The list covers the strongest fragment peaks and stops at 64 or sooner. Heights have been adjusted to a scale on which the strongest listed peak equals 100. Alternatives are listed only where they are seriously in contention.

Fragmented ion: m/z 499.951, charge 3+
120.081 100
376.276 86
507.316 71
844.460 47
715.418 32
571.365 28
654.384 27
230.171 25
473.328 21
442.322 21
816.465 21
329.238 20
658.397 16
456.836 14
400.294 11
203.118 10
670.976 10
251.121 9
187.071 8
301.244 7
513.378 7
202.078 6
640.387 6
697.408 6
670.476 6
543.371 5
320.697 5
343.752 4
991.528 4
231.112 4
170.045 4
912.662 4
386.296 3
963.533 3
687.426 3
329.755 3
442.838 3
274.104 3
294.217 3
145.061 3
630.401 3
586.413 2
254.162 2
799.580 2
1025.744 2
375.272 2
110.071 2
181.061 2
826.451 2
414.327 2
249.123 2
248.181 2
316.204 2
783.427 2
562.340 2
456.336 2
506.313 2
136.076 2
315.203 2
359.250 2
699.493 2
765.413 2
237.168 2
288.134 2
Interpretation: [TMT6plex]-VLESGEFMK[TMT6plex]
Confidence in the match: almost certain
Could also be: none close
PTMs: a TMT 6/10/11-plex tag on the N-terminus and a TMT 6/10/11-plex tag on K9
Theoretical neutral mass: 1496.8314 Da
Backbone bonds with an ion: 8 of 8
Matched peaks: 376.28 [y(1)], 507.32 [y(2)], 254.16 [y(2)^2], 654.38 [y(3)], 783.43 [y(4)], 329.24 [b(1)], 442.32 [b(2)], 571.37 [b(3)], 658.40 [b(4)], 715.42 [b(5)], 844.46 [b(6)], 991.53 [b(7)], 359.25 [y(1)-17], 765.41 [y(4)-18], 640.39 [b(4)-18], 697.41 [b(5)-18], 826.45 [b(6)-18], 301.24 [a(1)], 414.33 [a(2)], 543.37 [a(3)], 630.40 [a(4)], 687.43 [a(5)], 816.47 [a(6)], 963.53 [a(7)], 145.06 [internal SG], 187.07 [internal GE], 274.10 [internal ESG], 120.08 [imm. F], 230.17 [whole tag]

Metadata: The specimen is from Chryseobacterium sp. P567. Experimental condition: strain: WX1; material: cells; time: 24 h; medium: doxycycline degradation medium. Digest: trypsin. MS2 spectra: HCD, acquired on Orbitrap Exploris 480.